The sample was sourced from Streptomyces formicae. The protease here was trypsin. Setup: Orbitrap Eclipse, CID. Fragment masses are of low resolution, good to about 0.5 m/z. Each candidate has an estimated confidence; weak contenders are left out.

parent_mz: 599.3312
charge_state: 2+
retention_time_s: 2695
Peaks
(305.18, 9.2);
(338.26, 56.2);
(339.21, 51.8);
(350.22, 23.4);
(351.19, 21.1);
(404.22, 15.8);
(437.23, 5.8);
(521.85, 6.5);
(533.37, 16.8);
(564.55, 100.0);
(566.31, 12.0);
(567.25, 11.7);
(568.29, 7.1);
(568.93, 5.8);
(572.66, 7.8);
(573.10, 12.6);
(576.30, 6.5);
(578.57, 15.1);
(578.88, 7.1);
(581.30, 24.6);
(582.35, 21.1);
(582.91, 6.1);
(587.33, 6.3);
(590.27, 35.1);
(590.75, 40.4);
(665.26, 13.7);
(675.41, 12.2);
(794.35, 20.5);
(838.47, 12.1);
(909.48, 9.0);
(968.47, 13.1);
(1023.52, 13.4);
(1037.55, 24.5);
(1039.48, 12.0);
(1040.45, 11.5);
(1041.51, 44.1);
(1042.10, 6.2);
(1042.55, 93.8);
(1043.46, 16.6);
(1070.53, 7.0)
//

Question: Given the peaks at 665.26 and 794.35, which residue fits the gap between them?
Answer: The residue matching the gap of 129.09 is glutamate (E), residue mass 129.04.

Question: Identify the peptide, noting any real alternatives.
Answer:
1. [+304.2071]-VEAAYANR	firm

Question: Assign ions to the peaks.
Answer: 404.22 b1, 533.37 b2, 587.33 b3-NH3, 590.75 parent-H2O 2+, 665.26 y6, 675.41 b4, 794.35 y7, 838.47 b5, 909.48 b6, 1023.52 b7

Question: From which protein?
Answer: Extracellular small neutral protease (KY5_0090c, A0A291Q0S3), residues 170 to 177.

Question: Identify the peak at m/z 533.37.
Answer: m/z 533.37 is labelled b2, which refers to the first 2 residues (VE), charge 1+.

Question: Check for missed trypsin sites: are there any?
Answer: None were missed.

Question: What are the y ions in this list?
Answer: y6 and y7.